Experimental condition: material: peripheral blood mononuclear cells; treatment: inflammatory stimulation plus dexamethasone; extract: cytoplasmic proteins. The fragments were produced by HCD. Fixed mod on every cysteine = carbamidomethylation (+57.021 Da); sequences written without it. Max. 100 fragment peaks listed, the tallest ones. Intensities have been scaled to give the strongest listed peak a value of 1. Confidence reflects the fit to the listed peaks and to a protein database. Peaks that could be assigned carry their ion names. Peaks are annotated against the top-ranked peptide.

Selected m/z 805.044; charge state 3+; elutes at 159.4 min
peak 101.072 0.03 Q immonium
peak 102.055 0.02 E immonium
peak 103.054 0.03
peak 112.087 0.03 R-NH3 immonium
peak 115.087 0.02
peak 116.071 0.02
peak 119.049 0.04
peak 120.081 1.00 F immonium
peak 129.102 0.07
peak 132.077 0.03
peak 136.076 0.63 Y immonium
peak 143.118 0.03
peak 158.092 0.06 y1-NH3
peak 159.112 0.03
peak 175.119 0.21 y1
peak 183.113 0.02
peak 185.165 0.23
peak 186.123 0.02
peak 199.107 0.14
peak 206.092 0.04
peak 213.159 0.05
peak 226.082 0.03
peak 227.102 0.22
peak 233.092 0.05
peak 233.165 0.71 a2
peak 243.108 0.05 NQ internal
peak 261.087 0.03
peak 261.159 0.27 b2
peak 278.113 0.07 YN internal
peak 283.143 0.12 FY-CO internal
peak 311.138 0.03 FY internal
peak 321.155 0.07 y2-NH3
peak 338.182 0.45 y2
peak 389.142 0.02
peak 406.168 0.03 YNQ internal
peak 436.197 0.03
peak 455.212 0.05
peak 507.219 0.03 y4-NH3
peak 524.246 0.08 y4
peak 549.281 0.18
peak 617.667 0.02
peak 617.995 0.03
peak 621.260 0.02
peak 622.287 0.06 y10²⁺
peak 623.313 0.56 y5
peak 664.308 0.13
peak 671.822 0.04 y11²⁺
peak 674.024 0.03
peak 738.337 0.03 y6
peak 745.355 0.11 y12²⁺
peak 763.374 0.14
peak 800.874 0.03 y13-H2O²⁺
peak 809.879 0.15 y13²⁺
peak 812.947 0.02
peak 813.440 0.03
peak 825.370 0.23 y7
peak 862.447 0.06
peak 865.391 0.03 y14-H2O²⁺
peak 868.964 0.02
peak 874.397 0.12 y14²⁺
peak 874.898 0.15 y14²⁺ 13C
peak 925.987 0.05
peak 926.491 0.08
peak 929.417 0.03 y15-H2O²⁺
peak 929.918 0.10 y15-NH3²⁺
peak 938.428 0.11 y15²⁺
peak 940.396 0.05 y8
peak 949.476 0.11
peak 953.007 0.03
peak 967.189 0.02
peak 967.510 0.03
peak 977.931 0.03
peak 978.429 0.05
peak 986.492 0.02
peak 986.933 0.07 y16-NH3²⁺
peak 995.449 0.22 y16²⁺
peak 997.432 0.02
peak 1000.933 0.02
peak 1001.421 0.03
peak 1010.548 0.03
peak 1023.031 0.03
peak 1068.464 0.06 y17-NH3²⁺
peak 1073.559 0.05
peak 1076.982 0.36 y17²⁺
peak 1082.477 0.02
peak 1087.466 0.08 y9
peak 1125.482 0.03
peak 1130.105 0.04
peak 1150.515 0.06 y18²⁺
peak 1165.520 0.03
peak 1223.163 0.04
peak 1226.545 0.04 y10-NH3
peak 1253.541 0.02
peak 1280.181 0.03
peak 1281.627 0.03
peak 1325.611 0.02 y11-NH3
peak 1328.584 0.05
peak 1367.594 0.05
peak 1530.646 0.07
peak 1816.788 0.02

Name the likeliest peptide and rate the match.
LFYNQEEFVRFDSDVGEYR
P(correct): 99%

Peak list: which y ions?
y1, y2, y4, y5, y6, y7, y8, y9, y10, y11, y12, y13, y14, y15, y16, y17 and y18.

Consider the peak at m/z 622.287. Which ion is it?
m/z 622.287: y10²⁺, the last 10 residues (RFDSDVGEYR), charge 2+.

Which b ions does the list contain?
b2.